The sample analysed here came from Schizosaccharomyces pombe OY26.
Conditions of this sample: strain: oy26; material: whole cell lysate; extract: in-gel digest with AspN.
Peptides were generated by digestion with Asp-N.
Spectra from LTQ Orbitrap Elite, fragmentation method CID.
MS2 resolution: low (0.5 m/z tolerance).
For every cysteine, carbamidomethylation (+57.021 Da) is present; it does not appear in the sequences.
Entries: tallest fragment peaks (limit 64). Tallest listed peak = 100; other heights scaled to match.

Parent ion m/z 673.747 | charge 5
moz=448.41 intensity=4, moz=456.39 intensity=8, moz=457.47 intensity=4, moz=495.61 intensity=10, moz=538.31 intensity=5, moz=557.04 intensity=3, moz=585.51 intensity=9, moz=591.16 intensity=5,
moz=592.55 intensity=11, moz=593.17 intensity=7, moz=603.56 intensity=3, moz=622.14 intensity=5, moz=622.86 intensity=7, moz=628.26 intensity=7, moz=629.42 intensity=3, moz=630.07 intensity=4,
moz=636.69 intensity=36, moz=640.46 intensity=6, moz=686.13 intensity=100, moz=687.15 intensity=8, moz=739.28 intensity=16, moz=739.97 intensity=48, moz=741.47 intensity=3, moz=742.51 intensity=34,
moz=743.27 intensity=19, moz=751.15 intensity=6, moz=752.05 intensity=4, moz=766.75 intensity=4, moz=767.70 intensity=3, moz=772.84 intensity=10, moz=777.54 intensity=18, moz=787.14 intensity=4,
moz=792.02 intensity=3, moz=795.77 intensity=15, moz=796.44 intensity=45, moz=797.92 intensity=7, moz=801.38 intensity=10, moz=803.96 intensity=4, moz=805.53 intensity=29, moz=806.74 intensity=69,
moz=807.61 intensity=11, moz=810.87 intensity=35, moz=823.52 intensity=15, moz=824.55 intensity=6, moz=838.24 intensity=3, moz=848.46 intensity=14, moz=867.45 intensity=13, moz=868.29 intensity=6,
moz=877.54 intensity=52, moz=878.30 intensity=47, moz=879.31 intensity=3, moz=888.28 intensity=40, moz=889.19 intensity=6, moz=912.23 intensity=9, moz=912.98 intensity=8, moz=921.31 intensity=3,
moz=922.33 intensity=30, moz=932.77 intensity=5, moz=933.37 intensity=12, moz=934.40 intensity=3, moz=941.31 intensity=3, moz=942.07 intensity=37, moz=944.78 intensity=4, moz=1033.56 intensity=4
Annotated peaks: b12^2+ = 686.13, b14^2+ = 806.74, y14^2+ = 877.54, b15^2+ = 888.28, b11^2+ = 636.69, b13^2+ = 742.51, y7-18 = 805.53, y7 = 823.52, b21^3+ = 848.46, b22^3+ = 867.45, b15^3+ = 592.55, b19^3+ = 772.84, y14^3+ or y5-18 = 585.51, y7 M+1 = 824.55
Best hit: DRFILSNGHACVLQYIMCHLLGYKLTIE (confidence 90%)
Modifications: only the fixed ones
Cleavages seen: 8 of 27
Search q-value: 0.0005
From protein: Probable transketolase (SPBC2G5.05, Q9URM2)
Protein's organism: Schizosaccharomyces pombe
Measured neutral mass: 3363.699 Da
Order taken from the database: D1-C11, I16-H19, Y23-E28